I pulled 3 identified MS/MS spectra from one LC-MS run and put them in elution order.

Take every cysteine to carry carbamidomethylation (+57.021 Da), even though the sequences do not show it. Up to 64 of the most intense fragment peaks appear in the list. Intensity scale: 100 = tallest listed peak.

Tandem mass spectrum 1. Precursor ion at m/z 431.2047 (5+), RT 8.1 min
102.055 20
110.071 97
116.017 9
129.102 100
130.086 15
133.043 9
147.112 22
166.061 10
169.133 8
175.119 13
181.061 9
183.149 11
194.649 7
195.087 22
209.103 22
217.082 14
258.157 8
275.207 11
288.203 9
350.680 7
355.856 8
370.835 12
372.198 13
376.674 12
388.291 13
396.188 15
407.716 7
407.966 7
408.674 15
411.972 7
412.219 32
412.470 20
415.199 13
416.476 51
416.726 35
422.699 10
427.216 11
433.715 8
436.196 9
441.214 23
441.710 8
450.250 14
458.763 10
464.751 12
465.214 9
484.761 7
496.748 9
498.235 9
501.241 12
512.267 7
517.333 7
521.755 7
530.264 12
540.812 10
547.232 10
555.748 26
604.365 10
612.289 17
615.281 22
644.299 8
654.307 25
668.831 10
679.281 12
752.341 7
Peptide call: DENKRTHNDIIHNENM(+15.99)R [0.99]
Molecular formula: C85H138N32O32S
Precursor neutral mass: 2150.987 Da
Fragment matches:
102.055 20 Imm-E
110.071 97 Imm-H
116.017 9 ?
129.102 100 ?
130.086 15 ?
133.043 9 ?
147.112 22 ?
166.061 10 ?
169.133 8 ?
175.119 13 y1
181.061 9 ?
183.149 11 ?
194.649 7 ?
195.087 22 ?
209.103 22 ?
217.082 14 a2
258.157 8 y2-CH4SO
275.207 11 ?
288.203 9 ?
350.680 7 ?
355.856 8 ?
370.835 12 b9^3+
372.198 13 y3-CH4SO
376.674 12 y6-CH4SO^2+
388.291 13 ?
396.188 15 ?
407.716 7 ?
407.966 7 ?
408.674 15 y6^2+
411.972 7 ?
412.219 32 ?
412.470 20 ?
415.199 13 ?
416.476 51 ?
416.726 35 ?
422.699 10 ?
427.216 11 ?
433.715 8 ?
436.196 9 y3
441.214 23 b7^2+
441.710 8 ?
450.250 14 ?
458.763 10 ?
464.751 12 ?
465.214 9 y7^2+
484.761 7 ?
496.748 9 ?
498.235 9 b8^2+
501.241 12 y4-CH4SO
512.267 7 ?
517.333 7 ?
521.755 7 y8^2+
530.264 12 ?
540.812 10 ?
547.232 10 y4-H2O
555.748 26 b9^2+
604.365 10 ?
612.289 17 b10^2+
615.281 22 y5-CH4SO
644.299 8 ?
654.307 25 ?
668.831 10 b11^2+
679.281 12 y5
752.341 7 y6-CH4SO

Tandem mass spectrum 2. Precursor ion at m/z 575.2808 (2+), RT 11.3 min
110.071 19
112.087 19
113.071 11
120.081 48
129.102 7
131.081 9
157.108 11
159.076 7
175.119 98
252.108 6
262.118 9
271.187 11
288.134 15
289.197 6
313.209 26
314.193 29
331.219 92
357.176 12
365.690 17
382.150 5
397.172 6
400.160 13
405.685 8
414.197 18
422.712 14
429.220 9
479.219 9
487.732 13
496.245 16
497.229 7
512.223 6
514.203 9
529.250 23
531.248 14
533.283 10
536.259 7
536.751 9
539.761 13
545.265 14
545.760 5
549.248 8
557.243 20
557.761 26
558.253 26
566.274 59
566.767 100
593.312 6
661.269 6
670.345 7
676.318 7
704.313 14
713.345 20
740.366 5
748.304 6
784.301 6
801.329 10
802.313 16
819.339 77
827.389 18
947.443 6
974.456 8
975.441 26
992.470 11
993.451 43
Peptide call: ASFNHFDRR [0.99]
Molecular formula: C50H72N18O14
Precursor neutral mass: 1148.547 Da
Fragment matches:
110.071 19 Imm-H
112.087 19 Imm-R-NH3
113.071 11 ?
120.081 48 Imm-F
129.102 7 ?
131.081 9 a2
157.108 11 y1-H2O
159.076 7 b2
175.119 98 y1
252.108 6 internal NH
262.118 9 internal FN
271.187 11 ?
288.134 15 b3-H2O
289.197 6 ?
313.209 26 y2-H2O
314.193 29 y2-NH3
331.219 92 y2
357.176 12 y5-NH3^2+
365.690 17 y5^2+
382.150 5 ?
397.172 6 ?
400.160 13 internal HFD
405.685 8 ?
414.197 18 y6-NH3^2+
422.712 14 y6^2+
429.220 9 y3-NH3
479.219 9 b8-H2O^2+
487.732 13 y7-NH3^2+
496.245 16 y7^2+
497.229 7 ?
512.223 6 ?
514.203 9 internal NHFD
529.250 23 a5
531.248 14 y8-NH3^2+
533.283 10 ?
536.259 7 ?
536.751 9 ?
539.761 13 y8^2+
545.265 14 ?
545.760 5 ?
549.248 8 ?
557.243 20 b5
557.761 26 ?
558.253 26 ?
566.274 59 precursor-H2O^2+
566.767 100 precursor-NH3^2+
593.312 6 y4
661.269 6 ?
670.345 7 ?
676.318 7 a6
704.313 14 b6
713.345 20 y5-NH3
740.366 5 ?
748.304 6 ?
784.301 6 ?
801.329 10 b7-H2O
802.313 16 b7-NH3
819.339 77 b7
827.389 18 y6-NH3
947.443 6 a8
974.456 8 y7-NH3
975.441 26 b8
992.470 11 ?
993.451 43 ?

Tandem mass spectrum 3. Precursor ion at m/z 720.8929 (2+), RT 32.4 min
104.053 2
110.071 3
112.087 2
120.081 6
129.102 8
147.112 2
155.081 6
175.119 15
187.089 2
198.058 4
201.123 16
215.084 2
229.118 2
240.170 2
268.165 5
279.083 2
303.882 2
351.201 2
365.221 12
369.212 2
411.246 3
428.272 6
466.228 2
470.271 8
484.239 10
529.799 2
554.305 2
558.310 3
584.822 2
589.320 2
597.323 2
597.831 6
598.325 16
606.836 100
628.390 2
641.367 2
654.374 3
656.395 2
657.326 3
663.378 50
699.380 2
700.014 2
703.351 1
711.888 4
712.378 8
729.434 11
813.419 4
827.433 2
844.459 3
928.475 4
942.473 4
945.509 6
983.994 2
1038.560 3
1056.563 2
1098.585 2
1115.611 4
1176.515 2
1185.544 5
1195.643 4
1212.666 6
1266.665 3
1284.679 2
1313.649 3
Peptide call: DIPGLTDTTVPRR [0.99]
Molecular formula: C61H105N19O21
Precursor neutral mass: 1439.771 Da
Fragment matches:
104.053 2 ?
110.071 3 ?
112.087 2 Imm-R-NH3
120.081 6 ?
129.102 8 ?
147.112 2 ?
155.081 6 internal PG
175.119 15 y1
187.089 2 ?
198.058 4 ?
201.123 16 a2
215.084 2 ?
229.118 2 b2
240.170 2 ?
268.165 5 internal IPG
279.083 2 ?
303.882 2 ?
351.201 2 ?
365.221 12 y6^2+
369.212 2 internal PGLT
411.246 3 y3-NH3
428.272 6 y3
466.228 2 ?
470.271 8 ?
484.239 10 internal PGLTD
529.799 2 y9^2+
554.305 2 ?
558.310 3 y10^2+
584.822 2 ?
589.320 2 ?
597.323 2 b6
597.831 6 y11-H2O^2+
598.325 16 y11-NH3^2+
606.836 100 y11^2+
628.390 2 y5
641.367 2 ?
654.374 3 y12-H2O^2+
656.395 2 ?
657.326 3 ?
663.378 50 y12^2+
699.380 2 ?
700.014 2 ?
703.351 1 ?
711.888 4 precursor-H2O^2+
712.378 8 precursor-NH3^2+
729.434 11 y6
813.419 4 ?
827.433 2 y7-NH3
844.459 3 y7
928.475 4 y8-NH3
942.473 4 ?
945.509 6 y8
983.994 2 ?
1038.560 3 ?
1056.563 2 ?
1098.585 2 y10-NH3
1115.611 4 y10
1176.515 2 ?
1185.544 5 ?
1195.643 4 y11-NH3
1212.666 6 y11
1266.665 3 b12
1284.679 2 ?
1313.649 3 ?

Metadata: Origin (species): Homo sapiens. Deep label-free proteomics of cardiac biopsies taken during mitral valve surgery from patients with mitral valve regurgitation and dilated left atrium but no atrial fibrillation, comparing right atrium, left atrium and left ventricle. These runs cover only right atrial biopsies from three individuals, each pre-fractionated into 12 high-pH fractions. The sample: material: right atrium biopsy; clinical group: mitral valve regurgitation; fraction: 11. Protease: trypsin. Instrument used: Q Exactive. Fragmentation used: HCD.